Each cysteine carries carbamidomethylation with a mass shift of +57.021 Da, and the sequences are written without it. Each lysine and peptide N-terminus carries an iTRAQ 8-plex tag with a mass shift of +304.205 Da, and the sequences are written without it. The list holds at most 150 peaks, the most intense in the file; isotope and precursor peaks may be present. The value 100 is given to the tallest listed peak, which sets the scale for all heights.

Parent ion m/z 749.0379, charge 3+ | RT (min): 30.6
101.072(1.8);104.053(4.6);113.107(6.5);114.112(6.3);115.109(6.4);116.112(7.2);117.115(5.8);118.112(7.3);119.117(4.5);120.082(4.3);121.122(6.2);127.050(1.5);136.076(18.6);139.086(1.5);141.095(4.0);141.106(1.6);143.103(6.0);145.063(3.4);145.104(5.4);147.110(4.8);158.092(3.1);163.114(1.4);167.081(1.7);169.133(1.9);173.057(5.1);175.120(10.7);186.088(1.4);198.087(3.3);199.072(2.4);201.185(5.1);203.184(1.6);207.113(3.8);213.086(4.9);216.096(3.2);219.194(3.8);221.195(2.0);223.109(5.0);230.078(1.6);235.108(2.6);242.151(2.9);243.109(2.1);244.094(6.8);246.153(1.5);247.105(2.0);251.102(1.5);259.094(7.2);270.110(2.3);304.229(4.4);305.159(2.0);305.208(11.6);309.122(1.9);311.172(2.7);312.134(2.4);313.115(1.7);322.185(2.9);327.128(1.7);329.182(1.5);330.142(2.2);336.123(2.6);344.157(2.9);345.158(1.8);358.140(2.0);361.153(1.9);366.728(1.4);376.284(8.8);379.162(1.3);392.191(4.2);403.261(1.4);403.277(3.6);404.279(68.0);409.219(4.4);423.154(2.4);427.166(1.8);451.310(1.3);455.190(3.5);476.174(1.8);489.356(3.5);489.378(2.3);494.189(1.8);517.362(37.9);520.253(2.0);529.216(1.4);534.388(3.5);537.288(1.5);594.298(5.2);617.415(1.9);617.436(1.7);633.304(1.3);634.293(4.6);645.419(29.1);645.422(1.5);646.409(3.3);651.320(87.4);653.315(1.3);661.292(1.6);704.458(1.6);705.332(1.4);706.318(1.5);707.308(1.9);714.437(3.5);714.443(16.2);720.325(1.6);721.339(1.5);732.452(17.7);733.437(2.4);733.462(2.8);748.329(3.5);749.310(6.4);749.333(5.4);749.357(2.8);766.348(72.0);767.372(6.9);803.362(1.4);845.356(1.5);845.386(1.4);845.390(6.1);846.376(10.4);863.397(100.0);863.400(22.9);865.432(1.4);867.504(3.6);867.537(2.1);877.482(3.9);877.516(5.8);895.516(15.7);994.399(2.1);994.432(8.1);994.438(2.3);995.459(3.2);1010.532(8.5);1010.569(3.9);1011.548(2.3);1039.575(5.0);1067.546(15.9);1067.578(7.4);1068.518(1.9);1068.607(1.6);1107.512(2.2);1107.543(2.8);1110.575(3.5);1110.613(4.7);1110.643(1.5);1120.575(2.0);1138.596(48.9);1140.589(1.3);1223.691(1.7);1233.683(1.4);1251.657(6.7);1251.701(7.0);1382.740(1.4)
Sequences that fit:
* VLQSYN(deam)GAIMPN(deam)GGQSFR - 0.99
Theoretical neutral mass: 2244.1152 Da | Precursor mass error: -10.4 ppm | Explained intensity: 66% | Backbone bonds with an ion: 16 of 17 | Measured neutral mass: 2244.092 Da | Order not shown by the fragments: G14-Q15
Peak assignments: {"101.072": "immonium Q", "104.053": "immonium M", "113.107": "reporter", "114.112": "reporter", "115.109": "reporter", "116.112": "reporter", "117.115": "reporter", "118.112": "reporter", "119.117": "reporter", "121.122": "reporter", "136.076": "immonium Y", "158.092": "y1-NH3", "175.120": "y1", "186.088": "internal-GQ", "198.087": "internal-QS-H2O", "207.113": "internal-SF-CO", "213.086": "internal-PN(deam)", "216.096": "internal-QS", "223.109": "internal-SY-CO", "230.078": "internal-N(deam)GG", "235.108": "internal-SF", "242.151": "internal-LQ", "243.109": "internal-GGQ", "244.094": "internal-N(deam)GA", "251.102": "internal-SY", "270.110": "internal-PN(deam)G", "305.159": "y2-NH3", "311.172": "internal-LQS-H2O", "322.185": "y2", "327.128": "internal-PN(deam)GG", "329.182": "internal-LQS", "330.142": "internal-GGQS", "376.284": "a1", "379.162": "internal-QSY", "392.191": "y3-NH3", "404.279": "b1", "409.219": "y3", "455.190": "internal-PN(deam)GGQ", "489.378": "a2", "494.189": "internal-QSYN(deam)", "517.362": "b2", "520.253": "y4-NH3", "594.298": "y5", "617.436": "a3", "633.304": "y6-H2O", "634.293": "y6-NH3", "645.419": "b3", "651.320": "y6", "704.458": "a4", "714.443": "b4-H2O", "732.452": "b4", "766.348": "y7", "845.390": "y8-H2O", "846.376": "y8-NH3", "863.400": "y8", "877.516": "b5-H2O", "895.516": "b5", "994.438": "y9", "1010.532": "b6", "1039.575": "a7", "1067.578": "b7", "1107.512": "y10", "1110.613": "a8", "1120.575": "b8-H2O", "1138.596": "b8", "1223.691": "a9", "1233.683": "b9-H2O", "1251.701": "b9", "1382.740": "b10"}

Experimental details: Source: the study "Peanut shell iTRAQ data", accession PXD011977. The sample was taken from Arachis hypogaea. Sample conditions: run type: fraction series; material: shell; extract: high-pH reversed-phase peptide fraction; itraq channels: mixed treatment conditions. Digestion of the proteins employed trypsin. Recorded on TripleTOF 5600.